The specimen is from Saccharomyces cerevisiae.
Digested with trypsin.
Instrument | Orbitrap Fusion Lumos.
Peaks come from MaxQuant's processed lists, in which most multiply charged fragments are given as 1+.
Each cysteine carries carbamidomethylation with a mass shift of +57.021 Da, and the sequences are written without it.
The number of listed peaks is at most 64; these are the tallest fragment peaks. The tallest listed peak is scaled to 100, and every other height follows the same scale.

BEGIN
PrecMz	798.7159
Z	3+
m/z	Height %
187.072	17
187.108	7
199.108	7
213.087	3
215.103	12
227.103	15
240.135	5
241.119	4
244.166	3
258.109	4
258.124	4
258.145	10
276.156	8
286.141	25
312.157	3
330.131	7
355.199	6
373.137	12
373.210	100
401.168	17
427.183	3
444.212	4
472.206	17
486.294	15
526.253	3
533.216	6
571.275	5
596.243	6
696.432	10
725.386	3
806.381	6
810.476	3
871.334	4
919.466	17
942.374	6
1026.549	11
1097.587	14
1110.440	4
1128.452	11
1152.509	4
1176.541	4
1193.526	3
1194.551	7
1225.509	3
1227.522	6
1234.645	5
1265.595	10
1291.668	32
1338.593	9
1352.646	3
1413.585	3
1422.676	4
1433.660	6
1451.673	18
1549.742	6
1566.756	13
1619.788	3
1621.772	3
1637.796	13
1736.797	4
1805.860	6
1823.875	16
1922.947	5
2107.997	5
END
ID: ADVDAVWAGW[Dioxidation]GHASENPLLPEK 85%
Modified residues: dioxidation on W10
Theoretical neutral mass: 2393.1288 Da
Share of listed intensity explained: 69%
Backbone bonds with an ion: 16 of 21
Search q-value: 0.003
Measured neutral mass: 2393.126 Da
Residues the ladder does not order: A1-D2, G9-W10, S14-E15, P17-L18, E21-K22
Peak annotations: [(373.21, "y3"), (1291.67, "y12"), (286.14, "b3"), (401.17, "b4"), (472.21, "b5"), (187.07, "b2"), (1823.88, "y16"), (486.29, "y4"), (227.10, "int PE"), (1097.59, "y10"), (1637.80, "y15"), (1566.76, "y14"), (215.10, "int DV"), (1026.55, "y9"), (258.15, "a3"), (696.43, "y6"), (276.16, "y2"), (330.13, "int DVD"), (199.11, "int PE-28"), (187.11, "y3^2"), (1805.86, "y16-18"), (1549.74, "y14-17"), (355.20, "y3-18"), (533.22, "int WAGW[Dioxidation]"), (1234.65, "y11"), (1922.95, "y17"), (571.28, "b6"), (258.12, "int WA"), (444.21, "a5"), (1619.79, "y15-18"), (810.48, "y7")]